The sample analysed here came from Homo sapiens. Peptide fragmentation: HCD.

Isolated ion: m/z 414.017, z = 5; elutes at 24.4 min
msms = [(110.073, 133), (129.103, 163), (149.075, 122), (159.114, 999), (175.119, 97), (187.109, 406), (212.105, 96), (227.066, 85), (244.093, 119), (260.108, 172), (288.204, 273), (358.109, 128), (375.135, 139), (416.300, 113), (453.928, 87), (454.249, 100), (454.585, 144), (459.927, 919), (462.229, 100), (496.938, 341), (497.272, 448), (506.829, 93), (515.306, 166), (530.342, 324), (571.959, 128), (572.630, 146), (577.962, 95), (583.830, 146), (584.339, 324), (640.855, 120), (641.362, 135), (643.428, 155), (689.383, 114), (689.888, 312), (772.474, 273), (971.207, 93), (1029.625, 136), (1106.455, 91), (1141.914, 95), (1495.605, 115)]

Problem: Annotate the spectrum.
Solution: 159.114 a2, 459.927 y11+++, 187.109 b2, 530.342 y4, 288.204 y2, 772.474 y6, 260.108 internal MQ, 515.306 y8++, 643.428 y5, 583.830 y9++, 375.135 internal MQD, 1029.625 y8, 641.362 y10++ isotope, 110.073 imm H, 640.855 y10++, 244.093 internal QD, 689.383 y11++, 416.300 y3, 175.119 y1, 212.105 internal PN

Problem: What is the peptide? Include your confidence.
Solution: SVMQDQPNHEKELNKIR, probability 99%

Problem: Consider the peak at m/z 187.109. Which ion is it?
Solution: The peak at m/z 187.109 is b2: the first 2 residues (SV), charge 1+.

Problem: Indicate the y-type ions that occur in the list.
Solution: y1, y2, y3, y4, y5, y6, y8, y9, y10 and y11.